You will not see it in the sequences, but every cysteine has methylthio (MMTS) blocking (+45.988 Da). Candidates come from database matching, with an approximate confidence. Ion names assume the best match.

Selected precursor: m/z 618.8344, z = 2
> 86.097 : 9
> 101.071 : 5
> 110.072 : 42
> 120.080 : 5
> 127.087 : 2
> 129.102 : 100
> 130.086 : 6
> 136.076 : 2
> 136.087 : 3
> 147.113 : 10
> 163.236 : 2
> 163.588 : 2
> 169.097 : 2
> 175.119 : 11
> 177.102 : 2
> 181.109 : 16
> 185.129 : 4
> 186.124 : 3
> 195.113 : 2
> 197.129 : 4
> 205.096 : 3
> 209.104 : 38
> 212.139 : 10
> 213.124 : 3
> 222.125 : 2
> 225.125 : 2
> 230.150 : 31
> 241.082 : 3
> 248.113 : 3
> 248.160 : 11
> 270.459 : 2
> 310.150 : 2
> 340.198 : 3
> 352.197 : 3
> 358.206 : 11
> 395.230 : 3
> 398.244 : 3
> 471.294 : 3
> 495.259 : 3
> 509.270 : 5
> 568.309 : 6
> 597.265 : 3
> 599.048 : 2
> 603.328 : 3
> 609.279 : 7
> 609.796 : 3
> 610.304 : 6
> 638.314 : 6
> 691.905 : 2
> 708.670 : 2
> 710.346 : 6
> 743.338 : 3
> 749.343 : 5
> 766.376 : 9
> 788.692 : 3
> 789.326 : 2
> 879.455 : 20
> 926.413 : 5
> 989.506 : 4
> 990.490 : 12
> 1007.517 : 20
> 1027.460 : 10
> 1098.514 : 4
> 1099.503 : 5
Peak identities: 129.102 (y1-H2O), 230.150 (b2), 879.455 (y7), 1007.517 (y8), 990.490 (y8-NH3), 248.160 (y2), 358.206 (b3), 212.139 (b2-H2O), 147.113 (y1), 766.376 (y6), 86.097 (Imm-L/I), 638.314 (y5), 568.309 (y9 2+), 130.086 (y1-NH3), 101.071 (Imm-Q), 509.270 (y4), 749.343 (y6-NH3), 120.080 (Imm-F), 989.506 (b8), 395.230 (y3), 471.294 (b4), 495.259 (b8 2+), 340.198 (b3-H2O), 213.124 (b2-NH3)
Interpretation: TKQIQENFTK
How sure: very high
Formula: C54H89N15O18
Calculated monoisotopic mass: 1235.6510 Da
Precursor mass error: +2.6 ppm
Bond coverage: 9 of 9
Measured neutral mass: 1235.654 Da

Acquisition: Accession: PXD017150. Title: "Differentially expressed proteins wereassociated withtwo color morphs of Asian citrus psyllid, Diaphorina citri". The analysed material came from Diaphorina citri. enzyme=trypsin. What were the spectra measured on? Q Exactive.